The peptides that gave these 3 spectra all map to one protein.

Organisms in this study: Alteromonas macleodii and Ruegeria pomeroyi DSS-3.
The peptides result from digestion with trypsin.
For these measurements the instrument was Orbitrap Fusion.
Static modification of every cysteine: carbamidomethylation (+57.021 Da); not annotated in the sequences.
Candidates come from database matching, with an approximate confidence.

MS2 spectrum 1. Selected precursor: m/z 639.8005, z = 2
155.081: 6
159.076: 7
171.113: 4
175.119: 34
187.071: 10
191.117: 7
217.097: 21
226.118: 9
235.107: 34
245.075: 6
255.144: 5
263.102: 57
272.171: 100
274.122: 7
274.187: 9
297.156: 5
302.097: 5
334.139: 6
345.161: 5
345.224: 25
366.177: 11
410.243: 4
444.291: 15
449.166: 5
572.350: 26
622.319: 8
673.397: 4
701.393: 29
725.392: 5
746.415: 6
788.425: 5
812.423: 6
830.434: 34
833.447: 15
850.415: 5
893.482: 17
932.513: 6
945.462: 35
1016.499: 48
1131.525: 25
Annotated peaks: [(175.119, "y1"), (274.187, "y2"), (345.224, "y3"), (444.291, "y4"), (572.350, "y5"), (701.393, "y6"), (830.434, "y7"), (945.462, "y8"), (1016.499, "y9"), (1131.525, "y10"), (263.102, "b2"), (334.139, "b3"), (449.166, "b4"), (812.423, "y7-H2O"), (235.107, "a2"), (159.076, "DA-CO internal"), (171.113, "VA internal"), (187.071, "DA internal"), (245.075, "DE internal"), (302.097, "DAD internal")]
Plausible peptides:
#1 FDADEEQVAVR | 0.99

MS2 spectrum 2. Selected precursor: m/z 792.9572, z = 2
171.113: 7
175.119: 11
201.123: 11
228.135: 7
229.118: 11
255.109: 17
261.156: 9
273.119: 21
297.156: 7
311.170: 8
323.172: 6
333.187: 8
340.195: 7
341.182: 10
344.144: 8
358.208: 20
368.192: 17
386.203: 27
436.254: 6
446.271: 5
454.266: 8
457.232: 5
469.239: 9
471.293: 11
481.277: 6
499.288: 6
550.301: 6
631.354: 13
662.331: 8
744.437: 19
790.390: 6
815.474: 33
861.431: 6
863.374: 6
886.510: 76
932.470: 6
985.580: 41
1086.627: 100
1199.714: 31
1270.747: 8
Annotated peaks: [(175.119, "y1"), (333.187, "y3"), (446.271, "y4"), (631.354, "y6"), (744.437, "y7"), (815.474, "y8"), (886.510, "y9"), (985.580, "y10"), (1086.627, "y11"), (1199.714, "y12"), (1270.747, "y13"), (171.113, "b2"), (228.135, "b3"), (386.203, "b5"), (499.288, "b6"), (297.156, "b4-H2O"), (368.192, "b5-H2O"), (481.277, "b6-H2O"), (358.208, "a5"), (471.293, "a6"), (201.123, "TV internal"), (273.119, "GGSA internal")]
Plausible peptides:
#1 LGGSAITVAAINAIASR | 0.99
Likely interfering peptide: VEDLDLVEANEAFAAQACAVNK/3 at m/z 793.05, with b2 229.118, y2 261.156, b3 344.144, b4 457.232, y6 662.331, y7 790.390, y8 861.431

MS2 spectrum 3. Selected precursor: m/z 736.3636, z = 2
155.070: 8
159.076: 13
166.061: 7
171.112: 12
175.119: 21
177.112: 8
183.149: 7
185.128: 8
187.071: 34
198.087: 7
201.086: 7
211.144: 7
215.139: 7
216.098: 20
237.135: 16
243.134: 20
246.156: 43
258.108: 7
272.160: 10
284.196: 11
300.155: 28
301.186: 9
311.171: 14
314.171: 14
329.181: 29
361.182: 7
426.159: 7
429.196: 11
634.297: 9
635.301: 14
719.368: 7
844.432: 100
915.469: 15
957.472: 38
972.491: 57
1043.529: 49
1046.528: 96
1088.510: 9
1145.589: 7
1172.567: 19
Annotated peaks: [(175.119, "y1"), (246.156, "y2"), (361.182, "y3"), (634.297, "y5"), (844.432, "y7"), (915.469, "y8"), (972.491, "y9"), (1043.529, "y10"), (1172.567, "y11"), (187.071, "b2"), (300.155, "b3"), (429.196, "b4"), (159.076, "a2"), (272.160, "a3"), (183.149, "PI-CO internal"), (185.128, "AL internal"), (201.086, "EA internal"), (211.144, "PI internal"), (215.139, "LE-CO internal"), (243.134, "LE internal"), (258.108, "EAG internal"), (314.171, "ALE internal")]
Plausible peptides:
#1 DALEAGAPILCDAR | 0.99

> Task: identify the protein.
Precorrin-8X methylmutase (cobH, Q5LPI3, Ruegeria pomeroyi).

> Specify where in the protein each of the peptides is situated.
FDADEEQVAVR (29-39), DALEAGAPILCDAR (65-78), LGGSAITVAAINAIASR (191-207).

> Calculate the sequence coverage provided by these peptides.
The sequence coverage is 42 of 209 residues, equal to 20%.